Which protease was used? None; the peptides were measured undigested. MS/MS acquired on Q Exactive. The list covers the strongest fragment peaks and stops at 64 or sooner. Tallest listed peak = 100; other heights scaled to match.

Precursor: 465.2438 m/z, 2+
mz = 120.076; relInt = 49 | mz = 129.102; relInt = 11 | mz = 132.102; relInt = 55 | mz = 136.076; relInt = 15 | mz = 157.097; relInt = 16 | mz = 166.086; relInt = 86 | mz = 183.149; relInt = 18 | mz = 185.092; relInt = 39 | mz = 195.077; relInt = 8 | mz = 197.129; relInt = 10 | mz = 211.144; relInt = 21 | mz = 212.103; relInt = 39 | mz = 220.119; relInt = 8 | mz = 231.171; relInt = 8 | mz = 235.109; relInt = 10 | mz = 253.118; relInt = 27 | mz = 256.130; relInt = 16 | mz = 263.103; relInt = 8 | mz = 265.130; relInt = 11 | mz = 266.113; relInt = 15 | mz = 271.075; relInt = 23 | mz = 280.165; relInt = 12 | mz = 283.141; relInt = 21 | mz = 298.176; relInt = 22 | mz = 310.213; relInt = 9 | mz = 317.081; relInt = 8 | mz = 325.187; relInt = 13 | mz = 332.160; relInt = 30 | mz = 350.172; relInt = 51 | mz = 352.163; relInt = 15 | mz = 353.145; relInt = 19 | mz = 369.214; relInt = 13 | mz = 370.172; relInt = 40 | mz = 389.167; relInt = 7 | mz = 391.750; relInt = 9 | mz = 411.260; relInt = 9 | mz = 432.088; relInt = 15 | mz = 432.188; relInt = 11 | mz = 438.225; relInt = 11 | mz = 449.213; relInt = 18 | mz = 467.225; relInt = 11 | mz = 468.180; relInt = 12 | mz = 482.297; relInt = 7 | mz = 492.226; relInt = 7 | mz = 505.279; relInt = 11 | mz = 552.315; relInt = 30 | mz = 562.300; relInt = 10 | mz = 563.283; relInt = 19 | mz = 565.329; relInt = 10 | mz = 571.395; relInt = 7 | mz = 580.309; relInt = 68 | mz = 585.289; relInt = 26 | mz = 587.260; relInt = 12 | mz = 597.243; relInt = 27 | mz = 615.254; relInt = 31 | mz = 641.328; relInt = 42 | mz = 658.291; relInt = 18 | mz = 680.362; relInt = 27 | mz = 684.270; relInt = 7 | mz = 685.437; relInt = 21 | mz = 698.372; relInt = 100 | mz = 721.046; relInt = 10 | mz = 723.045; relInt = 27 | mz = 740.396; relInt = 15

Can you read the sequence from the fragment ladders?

Precursor neutral mass is 928.473 Da (m/z 465.2438, charge state 2+).

The y series goes from the C-terminus, and its starting value is water plus a proton (19.018):
y1 166.086: +147.068 = F
y2 253.118: +87.032 = S
y3 350.172: +97.054 = P
Beyond the last y ion, up to the whole peptide (MH+): 579.31 = a stretch of undetermined residues

b series, N-terminal end first, starting from the mass of a proton (1.007):
b2 212.103: +211.096 = possibly N + P
b3 283.141: +71.038 = A
b4 370.172: +87.031 = S
b5 467.225: +97.053 = P
b6 580.309: +113.084 = L/I
Last b ion to MH+ minus water: 331.16 = a stretch of undetermined residues

Sequence with mass gaps: <211.096>ASPLPSF. Mass does not tell L from I, so L stands for either.

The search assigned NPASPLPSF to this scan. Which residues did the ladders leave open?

- NP: calculated 211.096, observed 211.096
The peptide's calculated mass is 928.465 Da.

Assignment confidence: firm, 99%
Identified fragments:
166.086	y1
195.077	b2-NH3
212.103	b2
235.109	y2-H2O
253.118	y2
256.130	PAS internal
265.130	b3-H2O
266.113	b3-NH3
280.165	SPL-H2O internal
283.141	b3
298.176	SPL internal
332.160	y3-H2O
350.172	y3
352.163	b4-H2O
353.145	b4-NH3
369.214	ASPL internal
370.172	b4
449.213	b5-H2O
467.225	b5
552.315	a6
562.300	b6-H2O
563.283	b6-NH3
580.309	b6